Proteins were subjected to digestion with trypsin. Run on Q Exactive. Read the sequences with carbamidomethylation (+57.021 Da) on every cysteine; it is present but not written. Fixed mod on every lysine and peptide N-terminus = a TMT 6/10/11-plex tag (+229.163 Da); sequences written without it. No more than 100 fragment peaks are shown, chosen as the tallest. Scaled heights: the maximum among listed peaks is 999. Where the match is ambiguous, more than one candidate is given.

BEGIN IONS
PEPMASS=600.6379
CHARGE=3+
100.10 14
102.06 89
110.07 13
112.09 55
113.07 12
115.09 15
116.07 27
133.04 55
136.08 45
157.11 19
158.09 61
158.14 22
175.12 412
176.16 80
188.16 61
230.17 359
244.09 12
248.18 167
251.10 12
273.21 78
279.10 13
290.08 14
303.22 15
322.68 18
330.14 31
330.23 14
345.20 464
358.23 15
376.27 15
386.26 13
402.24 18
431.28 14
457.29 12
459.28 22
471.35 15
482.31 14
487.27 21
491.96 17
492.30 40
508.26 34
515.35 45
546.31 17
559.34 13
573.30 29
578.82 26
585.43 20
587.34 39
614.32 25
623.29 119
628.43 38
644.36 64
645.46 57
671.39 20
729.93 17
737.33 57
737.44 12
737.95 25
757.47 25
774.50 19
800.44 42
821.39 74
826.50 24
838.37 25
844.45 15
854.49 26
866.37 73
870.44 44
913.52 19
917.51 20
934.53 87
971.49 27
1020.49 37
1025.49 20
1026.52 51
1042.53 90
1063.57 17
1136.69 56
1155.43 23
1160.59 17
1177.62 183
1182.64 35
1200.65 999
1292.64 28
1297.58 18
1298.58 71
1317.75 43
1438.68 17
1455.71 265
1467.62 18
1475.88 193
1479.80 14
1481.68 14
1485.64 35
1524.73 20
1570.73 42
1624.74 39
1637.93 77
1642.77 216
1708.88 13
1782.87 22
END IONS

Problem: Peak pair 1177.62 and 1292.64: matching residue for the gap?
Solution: Observed 115.02, residue mass 115.03, matched to aspartate (D).

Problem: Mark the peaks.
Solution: [(175.12, "y(1)+"), (645.46, "y(3)+"), (774.50, "y(4)+"), (934.53, "y(5)+"), (1063.57, "y(6)+"), (1177.62, "y(7)+"), (1292.64, "y(8)+"), (1455.71, "y(9)+"), (345.20, "b(1)+"), (508.26, "b(2)+"), (623.29, "b(3)+"), (737.33, "b(4)+"), (866.37, "b(5)+"), (157.11, "y(1)-H2O+"), (158.09, "y(1)-NH3+"), (515.35, "y(2)-NH3+"), (628.43, "y(3)-NH3+"), (757.47, "y(4)-NH3+"), (917.51, "y(5)-NH3+"), (1160.59, "y(7)-NH3+"), (1438.68, "y(9)-NH3+"), (838.37, "a(5)+"), (102.06, "imm E"), (112.09, "imm R-NH3"), (133.04, "imm C(cam)"), (136.08, "imm Y"), (230.17, "tag ion")]

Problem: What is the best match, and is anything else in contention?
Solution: N(deam)YDNECELKR
Probability correct: 0.99

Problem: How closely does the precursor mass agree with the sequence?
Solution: Error -0.4 ppm vs. calculated m/z 600.6381.

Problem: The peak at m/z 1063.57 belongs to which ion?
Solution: m/z 1063.57 = y(6)+; the last 6 residues (ECELKR), charge 1+.

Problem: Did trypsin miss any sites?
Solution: missed=1; after K9.

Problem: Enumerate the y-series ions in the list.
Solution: y1, y3, y4, y5, y6, y7, y8 and y9.